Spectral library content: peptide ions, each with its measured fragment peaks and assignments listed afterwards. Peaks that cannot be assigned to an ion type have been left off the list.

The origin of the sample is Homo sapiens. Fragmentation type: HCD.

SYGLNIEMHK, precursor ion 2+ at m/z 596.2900
136.076	15	immonium Y
147.113	5	y1
223.107	100	a2
251.102	19	b2
266.161	7	y2-H2O
269.107	4	int MH
284.171	16	y2
308.123	29	b3
415.211	13	y3
471.247	10	y8²⁺
526.242	4	y4-H2O
544.255	17	y4
552.779	5	y9²⁺
657.337	13	y5
754.355	6	y6-NH3
771.380	34	y6
884.464	9	y7
923.475	4	y8-H2O
924.457	6	y8-NH3
941.486	64	y8
Posterior probability: 90%